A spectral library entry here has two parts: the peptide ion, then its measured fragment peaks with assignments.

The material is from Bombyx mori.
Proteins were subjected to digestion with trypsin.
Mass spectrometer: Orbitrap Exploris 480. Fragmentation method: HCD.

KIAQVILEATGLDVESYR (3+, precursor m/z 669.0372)
155.082; 12%
159.093; 18%
171.113; 29% GL internal
173.130; 20%
175.119; 49% y1
183.149; 13%
185.165; 15%
187.107; 12%
199.181; 12%
200.139; 24% QV-CO internal
201.124; 23% LD-CO internal
228.135; 17% QV internal
229.117; 15% LD internal
243.135; 15% LE internal
249.161; 17%
425.214; 28% y3
540.352; 28% b5
554.258; 39% y4
637.347; 12%
653.326; 55% y5
653.440; 31% b6
654.317; 12%
766.526; 25% b7
768.353; 100% y6
833.450; 15%
835.397; 13%
881.440; 31% y7
882.461; 17% y16²⁺
883.484; 17%
895.574; 27% b8
904.487; 16%
938.457; 65% y8
966.608; 13% b9
971.556; 26%
982.469; 19%
1039.504; 36% y9
1095.565; 38%
1110.549; 17% y10
1111.523; 21%
1124.666; 14% b11
Match confidence: 0.99

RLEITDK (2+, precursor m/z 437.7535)
101.108; 8% immonium K
110.071; 11%
120.081; 7%
129.103; 100% y1-H2O
130.087; 76% y1-NH3
136.076; 38%
147.113; 96% y1
173.129; 13%
175.119; 21%
191.045; 7%
201.123; 8%
226.119; 19%
244.130; 11% y2-H2O
244.166; 13%
245.114; 7% y2-NH3
262.140; 37% y2
303.214; 9%
338.178; 7%
341.219; 13%
363.188; 12% y3
371.243; 7% a3
381.692; 32%
382.211; 8% b3-NH3
399.236; 61% b3
428.750; 16% p-H2O²⁺
429.244; 14% p-NH3²⁺
484.327; 14% a4
512.320; 37% b4
560.316; 17%
569.344; 17%
585.375; 17% a5
595.357; 19% b5-H2O
613.370; 29% b5
656.412; 15%
675.344; 29%
711.381; 15%
728.395; 97% b6
745.441; 9%
746.409; 21%
762.376; 84%
Match confidence: 0.99

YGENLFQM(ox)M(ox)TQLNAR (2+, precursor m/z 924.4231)
175.120; 27% y1
200.139; 9%
221.093; 13% b2
244.093; 10%
246.157; 14% y2
286.139; 8%
301.115; 15% GEN internal
350.136; 11% b3
360.201; 25% y3
414.196; 9%
419.156; 7%
447.152; 8% b4-NH3
464.179; 16% b4
473.284; 18% y4
532.241; 21%
549.271; 15% a5
560.246; 8%
577.264; 15% b5
601.346; 13% y5
702.393; 18% y6
785.430; 11% y7-CH4SO
849.427; 15% y7
853.403; 13%
860.453; 75%
868.467; 12%
881.402; 16%
883.936; 9%
892.452; 100%
906.450; 17%
907.423; 12%
915.452; 9%
932.464; 26% y8-CH4SO
996.498; 31%
1043.492; 15%
1060.528; 40% y9-CH4SO
1124.524; 23% y9
1143.594; 24%
1207.591; 46% y10-CH4SO
1271.590; 26% y10
1320.685; 8% y11-CH4SO
Match confidence: 0.99

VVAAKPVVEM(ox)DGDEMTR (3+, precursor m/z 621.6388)
169.134; 13% PV-CO internal
171.113; 10% VA internal
171.150; 100% a2
175.120; 18% y1
187.108; 7%
191.085; 8%
197.129; 13% PV internal
199.145; 34% b2
200.140; 16% AK internal
219.081; 6%
260.197; 7%
270.182; 6% b3
296.198; 7% PVV internal
300.157; 6%
512.771; 6%
536.252; 15% y4
556.286; 12%
566.367; 6% b6
603.309; 17%
612.799; 8%
697.378; 6%
697.802; 15% y12²⁺
708.300; 25% y6
761.848; 8% y13²⁺
794.448; 7%
800.882; 6% y15-CH4SO²⁺
823.327; 21% y7
832.889; 8% y15²⁺
844.343; 6%
906.360; 8% y8-CH4SO
923.486; 6%
970.361; 9% y8
1024.535; 9%
1035.405; 11% y9-CH4SO
1099.405; 11% y9
1111.567; 10%
1134.478; 9% y10-CH4SO
1198.474; 11% y10
1330.598; 33% y12-CH4SO
1394.598; 33% y12
Match confidence: 0.99